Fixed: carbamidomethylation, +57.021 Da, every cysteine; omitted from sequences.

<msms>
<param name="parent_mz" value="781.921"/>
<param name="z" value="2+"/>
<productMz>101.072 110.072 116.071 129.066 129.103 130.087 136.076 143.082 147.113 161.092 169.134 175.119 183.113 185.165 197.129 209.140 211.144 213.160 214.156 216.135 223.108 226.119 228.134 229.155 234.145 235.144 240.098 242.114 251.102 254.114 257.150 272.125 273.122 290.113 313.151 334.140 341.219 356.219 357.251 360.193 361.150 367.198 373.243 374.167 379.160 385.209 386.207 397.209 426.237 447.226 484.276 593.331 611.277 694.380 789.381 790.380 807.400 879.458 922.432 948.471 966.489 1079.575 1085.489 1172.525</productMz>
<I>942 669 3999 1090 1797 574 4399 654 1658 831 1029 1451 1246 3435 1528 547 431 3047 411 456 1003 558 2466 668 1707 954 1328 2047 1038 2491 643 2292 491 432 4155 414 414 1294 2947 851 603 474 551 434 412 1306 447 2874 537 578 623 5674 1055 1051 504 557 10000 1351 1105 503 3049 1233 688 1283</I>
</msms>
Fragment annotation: 147.113 -> y1 +K | 234.145 -> y2 +S | 397.209 -> y3 +Y | 593.331 -> y5 +PV | 694.380 -> y6 +T | 879.458 -> y8 +GQ | 966.489 -> y9 +S | 1079.575 -> y10 +L | 213.160 -> b2 +VL | 356.219 -> b3 +E(me) | 484.276 -> b4 +Q | 129.103 -> y1-H2O | 130.087 -> y1-NH3 | 216.135 -> y2-H2O | 948.471 -> y9-H2O | 185.165 -> a2 | 273.122 -> int SGQ | 360.193 -> int PVY | 367.198 -> int LE(me)Q-H2O | 374.167 -> int SGQT | 385.209 -> int LE(me)Q | 386.207 -> int QLSG | 426.237 -> int QTPV | 447.226 -> int PVYS | 101.072 -> Q immonium | 136.076 -> Y immonium
First choice: VLE(me)QLSGQTPVYSK
Match confidence: 90%
Could also be: n/a
Modified residues: methylation on E3; Backbone bonds with an ion: 10 of 13; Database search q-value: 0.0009; Source protein: Large ribosomal subunit protein uL5 (rpl-11, Q7RVN0); Residues: 38-51; Taxon: Neurospora crassa; Neutral mass: 1561.827 Da; Residues whose order the peaks leave open: V1-L2, G7-Q8, P10-V11

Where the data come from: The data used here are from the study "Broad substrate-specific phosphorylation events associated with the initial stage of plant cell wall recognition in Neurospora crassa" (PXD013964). The biological source of the sample is Neurospora crassa. Conditions of this sample: strain: FGSC 2489; genotype: wild type; medium: Vogel's salts, pre-grown on 2% sucrose; treatment: D-galacturonic acid + L-rhamnose; dose: 1 mM each; time: 2 minute. Digestion enzyme: trypsin. Acquisition was done on Q Exactive.